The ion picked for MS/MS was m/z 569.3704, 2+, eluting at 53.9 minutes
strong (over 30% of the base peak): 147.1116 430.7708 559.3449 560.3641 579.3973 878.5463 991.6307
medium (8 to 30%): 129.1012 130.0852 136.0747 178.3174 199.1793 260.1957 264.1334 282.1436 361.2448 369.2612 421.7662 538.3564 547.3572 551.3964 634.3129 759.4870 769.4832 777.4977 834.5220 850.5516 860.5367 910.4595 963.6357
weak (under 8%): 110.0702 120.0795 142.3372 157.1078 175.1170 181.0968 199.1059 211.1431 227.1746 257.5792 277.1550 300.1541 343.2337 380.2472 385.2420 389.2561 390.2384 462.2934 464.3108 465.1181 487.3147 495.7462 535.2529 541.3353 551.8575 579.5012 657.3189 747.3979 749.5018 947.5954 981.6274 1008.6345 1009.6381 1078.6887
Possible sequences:
* RLVPIPTTLK 0.99
Elemental formula: C53H96N14O13; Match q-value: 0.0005; Observed mass: 1136.726 Da
Marked peaks: b5 = 579.3973; b8 = 878.5463; b9 = 991.6307; y1 = 147.1116; prec-18^2 = 560.3641; y5 = 559.3449; b8-18^2 = 430.7708; a9 = 963.6357; y1-18 = 129.1012; y2 = 260.1957; b3 = 369.2612; b8-18 = 860.5367; b7 = 777.4977; y1-17 = 130.0852; y3 = 361.2448; y7 = 769.4832; int PTT-18 = 282.1436; a8 = 850.5516; b7-18 = 759.4870; b7-18^2 = 380.2472; y5-18 = 541.3353; y9 = 981.6274; b9-18^2 = 487.3147; a7 = 749.5018; int PTT = 300.1541; int PI = 211.1431; y4 = 462.2934; int PT = 199.1059; b7^2 = 389.2561; y7^2 = 385.2420; int PT-18 = 181.0968; y3-18 = 343.2337
Likely also present: ILYIVASSDR/2 at m/z 568.82, with y1 = 175.1170; b2 = 227.1746; b3 = 390.2384; y6 = 634.3129; y7 = 747.3979; y8 = 910.4595

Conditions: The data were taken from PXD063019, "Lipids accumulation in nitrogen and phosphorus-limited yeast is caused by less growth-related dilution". Organisms in this study: Yarrowia lipolytica and Rhodotorula toruloides. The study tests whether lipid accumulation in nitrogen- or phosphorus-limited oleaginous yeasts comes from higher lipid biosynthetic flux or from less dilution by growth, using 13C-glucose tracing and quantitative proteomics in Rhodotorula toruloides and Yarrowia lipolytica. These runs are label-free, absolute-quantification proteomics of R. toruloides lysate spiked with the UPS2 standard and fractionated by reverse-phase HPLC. Sample details: strain: IFO0880; material: cells; method: label-free data-dependent acquisition, Orbitrap Fusion Lumos. The proteins were cleaved with trypsin. The method of fragmentation was HCD.